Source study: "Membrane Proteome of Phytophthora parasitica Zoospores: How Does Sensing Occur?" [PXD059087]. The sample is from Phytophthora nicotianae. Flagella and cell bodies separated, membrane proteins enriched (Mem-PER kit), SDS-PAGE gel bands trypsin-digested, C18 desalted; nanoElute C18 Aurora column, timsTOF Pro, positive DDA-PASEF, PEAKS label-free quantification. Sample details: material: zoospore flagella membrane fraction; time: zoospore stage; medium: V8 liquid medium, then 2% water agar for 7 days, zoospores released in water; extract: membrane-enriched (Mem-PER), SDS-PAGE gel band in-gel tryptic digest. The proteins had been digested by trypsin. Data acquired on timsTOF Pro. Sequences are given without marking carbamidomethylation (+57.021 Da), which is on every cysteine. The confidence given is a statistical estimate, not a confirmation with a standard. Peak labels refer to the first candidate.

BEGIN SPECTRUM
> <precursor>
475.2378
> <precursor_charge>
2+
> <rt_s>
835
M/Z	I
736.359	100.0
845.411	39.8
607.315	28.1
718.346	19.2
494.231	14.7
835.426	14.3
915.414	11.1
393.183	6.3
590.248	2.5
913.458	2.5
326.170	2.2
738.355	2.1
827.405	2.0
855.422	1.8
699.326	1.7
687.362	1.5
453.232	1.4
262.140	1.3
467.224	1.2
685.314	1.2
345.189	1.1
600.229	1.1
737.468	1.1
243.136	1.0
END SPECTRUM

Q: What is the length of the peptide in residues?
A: Its length is 8 residues.

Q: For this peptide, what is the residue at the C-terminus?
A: K, that is, lysine.

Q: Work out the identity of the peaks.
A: 243.136 = int(EI), 262.140 = y2, 393.183 = y3, 494.231 = y4, 607.315 = y5, 718.346 = y6-H2O, 736.359 = y6, 835.426 = y7

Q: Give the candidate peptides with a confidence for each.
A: NVEITMDK (0.99)

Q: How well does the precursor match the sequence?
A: Calculated m/z 475.2366 implies an error of +2.5 ppm.